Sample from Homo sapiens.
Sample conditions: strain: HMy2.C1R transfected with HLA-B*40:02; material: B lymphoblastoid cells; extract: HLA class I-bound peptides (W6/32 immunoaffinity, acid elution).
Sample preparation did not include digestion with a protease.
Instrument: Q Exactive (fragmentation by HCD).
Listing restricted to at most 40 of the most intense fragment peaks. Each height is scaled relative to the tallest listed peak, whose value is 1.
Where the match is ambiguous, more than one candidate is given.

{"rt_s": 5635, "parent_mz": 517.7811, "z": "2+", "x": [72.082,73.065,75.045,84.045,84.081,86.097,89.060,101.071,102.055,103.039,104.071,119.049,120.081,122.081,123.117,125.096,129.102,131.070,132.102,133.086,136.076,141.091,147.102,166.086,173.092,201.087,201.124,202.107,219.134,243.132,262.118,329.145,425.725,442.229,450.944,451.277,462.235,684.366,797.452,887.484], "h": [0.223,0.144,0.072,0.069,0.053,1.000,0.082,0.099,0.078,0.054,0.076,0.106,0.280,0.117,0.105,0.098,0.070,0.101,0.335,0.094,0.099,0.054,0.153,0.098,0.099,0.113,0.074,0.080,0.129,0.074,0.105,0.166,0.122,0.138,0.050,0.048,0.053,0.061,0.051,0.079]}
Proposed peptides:
#1 AEQLIFNSL (99%)
Chemical formula: C47H75N11O15; Monoisotopic mass: 1033.5444 Da; Error: +3.1 ppm; Share of listed intensity explained: 55%; Bonds covered: 5 of 8; Measured neutral mass: 1033.548 Da
Labelled peaks: 84.045: immonium E-H2O, 86.097: immonium L/I, 101.071: immonium Q, 102.055: immonium E, 120.081: immonium F, 132.102: y1, 173.092: a2, 201.087: b2, 201.124: y2-H2O, 219.134: y2, 262.118: int(FN), 329.145: b3, 442.229: b4, 462.235: y4-H2O, 684.366: b6-H2O